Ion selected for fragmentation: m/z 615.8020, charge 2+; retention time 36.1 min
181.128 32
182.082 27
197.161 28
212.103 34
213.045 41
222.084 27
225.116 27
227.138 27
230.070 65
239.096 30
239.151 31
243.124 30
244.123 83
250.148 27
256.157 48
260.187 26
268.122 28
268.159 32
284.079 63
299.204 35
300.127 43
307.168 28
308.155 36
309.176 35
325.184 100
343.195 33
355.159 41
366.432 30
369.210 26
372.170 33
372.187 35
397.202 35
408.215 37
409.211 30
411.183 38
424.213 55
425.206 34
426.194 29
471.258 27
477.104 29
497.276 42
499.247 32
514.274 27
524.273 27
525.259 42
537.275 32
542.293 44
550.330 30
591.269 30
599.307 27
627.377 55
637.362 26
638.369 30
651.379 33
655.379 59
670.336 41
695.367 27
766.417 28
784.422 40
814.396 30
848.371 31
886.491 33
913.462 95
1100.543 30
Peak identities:
- b3-H2O, 325.184
- b3, 343.195
- b4, 471.258
- b5, 542.293
- b6-H2O, 637.362
- b6, 655.379
- b7-H2O, 766.417
- b7, 784.422
- b8, 913.462
Proposed sequence: DKVQALEEANN
Confidence: confident
Other possibilities: n/a
Molecular formula: C50H83N15O21 | Monoisotopic mass: 1229.5888 Da | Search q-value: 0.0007 | Observed mass: 1229.589 Da | Order not fixed by the main ion series: D1-V3, A9-N11

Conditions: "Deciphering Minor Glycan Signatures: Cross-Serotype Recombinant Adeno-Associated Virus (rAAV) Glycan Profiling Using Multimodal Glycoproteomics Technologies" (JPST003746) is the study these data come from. rAAV preparations enriched with Urtica dioica lectin at protein level, optionally Asp-N digested and glycopeptides re-enriched with UDA; LC-MS/MS on timsTOF fleX for glycopeptide identification. The sample: organism: adeno-associated virus (recombinant vector); material: purified recombinant AAV vector preparation. The peptides come from proteins digested with Asp-N. The instrument was timsTOF fleX MALDI-2.